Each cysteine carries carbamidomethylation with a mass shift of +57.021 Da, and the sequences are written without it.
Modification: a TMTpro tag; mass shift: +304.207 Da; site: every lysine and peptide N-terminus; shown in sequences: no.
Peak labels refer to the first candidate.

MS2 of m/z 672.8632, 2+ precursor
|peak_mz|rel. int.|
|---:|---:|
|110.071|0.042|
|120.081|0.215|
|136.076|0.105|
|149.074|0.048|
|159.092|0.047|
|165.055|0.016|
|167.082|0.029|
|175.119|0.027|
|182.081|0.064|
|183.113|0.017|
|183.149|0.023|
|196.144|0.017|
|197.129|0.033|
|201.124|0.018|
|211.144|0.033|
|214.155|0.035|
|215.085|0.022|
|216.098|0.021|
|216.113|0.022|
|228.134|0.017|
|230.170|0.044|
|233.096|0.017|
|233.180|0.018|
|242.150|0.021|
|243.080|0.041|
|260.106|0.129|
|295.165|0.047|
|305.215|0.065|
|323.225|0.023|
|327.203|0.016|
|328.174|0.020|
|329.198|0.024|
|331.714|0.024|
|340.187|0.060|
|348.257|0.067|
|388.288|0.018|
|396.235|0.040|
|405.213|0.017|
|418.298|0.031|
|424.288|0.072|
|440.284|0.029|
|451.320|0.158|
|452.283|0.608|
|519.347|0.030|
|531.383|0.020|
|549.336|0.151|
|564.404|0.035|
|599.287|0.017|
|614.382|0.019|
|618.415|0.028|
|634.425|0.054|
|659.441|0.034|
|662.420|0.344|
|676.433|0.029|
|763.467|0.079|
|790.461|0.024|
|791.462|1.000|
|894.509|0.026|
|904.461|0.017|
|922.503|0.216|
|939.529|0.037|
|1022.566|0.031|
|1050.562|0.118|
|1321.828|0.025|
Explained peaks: y1 at 182.081; y2 at 295.165; b1 at 452.283; b2 at 549.336; b3 at 662.420; b4 at 791.462; b5 at 922.503; b6 at 1050.562; y3-H2O at 405.213; a1 at 424.288; a3 at 634.425; a4 at 763.467; a5 at 894.509; a6 at 1022.566; int(PL-CO) at 183.149; int(PL) at 211.144; int(QI-CO) at 214.155; int(QI) at 242.150; int(MQ) at 260.106; int(PLE) at 340.187; int(PLEMQ) at 599.287; imm F at 120.081; imm Y at 136.076; tag ion at 305.215
ID: FPLEMQIY - confident
Error: -0.1 ppm
Explained intensity: 74%
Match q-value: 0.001
From protein: Receptor-type tyrosine-protein phosphatase zeta (Ptprz1, Q62656)
Position in protein: 149-156
Taxon: Rattus norvegicus
Specificity: one end was not made by the enzyme
Order not shown by the fragments: none

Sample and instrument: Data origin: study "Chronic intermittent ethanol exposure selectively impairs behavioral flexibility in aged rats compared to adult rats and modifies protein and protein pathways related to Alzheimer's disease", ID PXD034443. The biological source of the sample is Rattus norvegicus. Experimental condition: material: hippocampus; time: young adult (8 weeks old at start); tmt mix: ethanol gavage and water gavage rats; fraction: 10. The proteins had been digested by trypsin. The mass spectrometer was Q Exactive HF.